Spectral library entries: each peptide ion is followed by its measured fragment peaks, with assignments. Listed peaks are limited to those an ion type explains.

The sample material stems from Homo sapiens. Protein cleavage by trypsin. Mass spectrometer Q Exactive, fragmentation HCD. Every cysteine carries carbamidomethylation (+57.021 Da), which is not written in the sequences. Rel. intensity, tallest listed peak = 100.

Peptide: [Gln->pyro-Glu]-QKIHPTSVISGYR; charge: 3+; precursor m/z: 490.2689
(110.071, 8) (immonium H)
(136.075, 11) (immonium Y)
(158.092, 3) (y1-17)
(171.113, 3) (int. PT-28)
(173.128, 2) (int. IS-28)
(175.119, 11) (y1)
(199.107, 3) (int. PT)
(201.123, 2) (int. IS)
(235.119, 3) (int. HP)
(240.134, 4) (b2)
(251.150, 3) (int. IH)
(258.144, 2) (int. ISG)
(321.155, 4) (y2-17)
(335.207, 3) (b3-18)
(335.687, 4) (b6-18^2)
(338.182, 4) (y2)
(344.691, 2) (b6^2)
(377.193, 2) (y3-18)
(379.203, 5) (b7-18^2)
(388.208, 3) (b7^2)
(395.203, 19) (y3)
(465.208, 6) (y4-17)
(482.235, 100) (y4)
(577.309, 3) (y5-18)
(595.318, 49) (y5)
(670.366, 2) (b6-18)
(688.375, 4) (b6)
(694.386, 5) (y6)
(747.412, 2) (a7)
(757.397, 11) (b7-18)
(775.407, 13) (b7)
(781.418, 12) (y7)
(846.482, 7) (a8)
(856.465, 14) (b8-18)
(874.476, 30) (b8)
(882.467, 6) (y8)
(979.519, 4) (y9)
Probability: 99%

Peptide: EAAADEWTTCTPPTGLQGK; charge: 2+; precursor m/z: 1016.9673
(129.102, 5) (y1-18)
(159.091, 3) (immonium W)
(201.087, 4) (b2)
(204.134, 7) (y2)
(245.077, 5) (int. DE)
(254.113, 4) (b3-18)
(258.108, 5) (int. AAD)
(272.124, 6) (b3)
(314.182, 2) (y3-18)
(315.166, 8) (y3-17)
(316.112, 3) (int. ADE)
(325.150, 5) (b4-18)
(332.192, 6) (y3)
(343.160, 2) (b4)
(387.148, 3) (int. AADE)
(431.155, 2) (int. DEW)
(440.177, 9) (b5-18)
(445.276, 3) (y4)
(458.187, 4) (b5)
(466.265, 3) (int. PPTGL)
(502.297, 8) (y5)
(569.218, 8) (b6-18)
(587.229, 6) (b6)
(594.324, 5) (int. PPTGLQ)
(603.345, 2) (y6)
(700.397, 9) (y7)
(745.312, 3) (a7)
(755.296, 4) (b7-18)
(773.308, 6) (b7)
(779.438, 5) (y8-18)
(780.427, 2) (y8-17)
(797.449, 100) (y8)
(856.338, 3) (b8-18)
(874.354, 4) (b8)
(880.487, 2) (y9-18)
(898.497, 17) (y9)
(1041.507, 2) (y10-17)
(1058.526, 15) (y10)
(1141.568, 2) (y11-18)
(1159.575, 25) (y11)
(1242.621, 2) (y12-18)
(1243.597, 2) (y12-17)
(1260.622, 32) (y12)
(1446.700, 13) (y13)
(1575.742, 3) (y14)
(1690.770, 3) (y15)
Probability: 99%

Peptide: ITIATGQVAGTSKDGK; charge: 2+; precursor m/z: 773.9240
(129.102, 29) (y1-18)
(147.112, 6) (y1)
(185.128, 9) (int. IA)
(187.144, 33) (a2)
(197.128, 20) (b2-18)
(204.134, 20) (y2)
(215.139, 58) (b2)
(268.165, 6) (int. TIA-18)
(286.174, 19) (int. TIA)
(310.212, 55) (b3-18)
(319.160, 14) (y3)
(328.221, 12) (b3)
(399.260, 18) (b4)
(447.255, 9) (y4)
(482.295, 6) (b5-18)
(534.287, 17) (y5)
(574.796, 13) (y12^2)
(601.310, 5) (y13-18^2)
(610.315, 30) (y13^2)
(635.335, 5) (y6)
(657.852, 9) (y14-18^2)
(666.857, 30) (y14^2)
(674.342, 12) (y7-18)
(692.354, 36) (y7)
(717.384, 20) (y15^2)
(745.379, 100) (y8-18)
(763.391, 71) (y8)
(764.911, 14) (precursor-18^2)
(765.412, 14) (precursor-17^2)
(862.461, 51) (y9)
(973.494, 13) (y10-17)
(990.521, 19) (y10)
(1047.540, 89) (y11)
(1130.573, 12) (y12-18)
(1148.588, 80) (y12)
(1201.608, 11) (y13-18)
(1219.622, 89) (y13)
(1332.706, 23) (y14)
Probability: 99%

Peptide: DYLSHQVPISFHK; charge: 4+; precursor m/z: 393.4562
(101.071, 5) (immonium Q)
(110.071, 36) (immonium H)
(120.081, 7) (immonium F)
(129.102, 8) (y1-18)
(130.086, 4) (y1-17)
(136.075, 49) (immonium Y)
(147.112, 7) (y1)
(183.149, 15) (int. PI-28)
(211.144, 3) (int. PI)
(225.098, 15) (int. SH)
(251.102, 100) (a2)
(259.640, 5) (y4^2)
(261.086, 4) (b2-18)
(266.125, 8) (int. HQ)
(266.161, 16) (y2-18)
(279.097, 9) (b2)
(284.171, 28) (y2)
(285.134, 8) (int. FH)
(320.170, 4) (int. LSH-18)
(338.182, 5) (int. LSH)
(353.156, 19) (int. SHQ)
(364.708, 11) (y6^2)
(365.192, 4) (int. HQV)
(372.166, 17) (int. SFH)
(431.240, 7) (y3)
(452.224, 27) (int. SHQV)
(466.240, 17) (int. LSHQ)
(500.261, 7) (y4-18)
(518.271, 55) (y4)
(582.302, 5) (int. PISFH)
(613.345, 4) (y5-18)
(631.354, 18) (y5)
(710.396, 4) (y6-18)
(728.409, 25) (y6)
(744.330, 6) (b6)
(843.395, 4) (b7)
Probability: 99%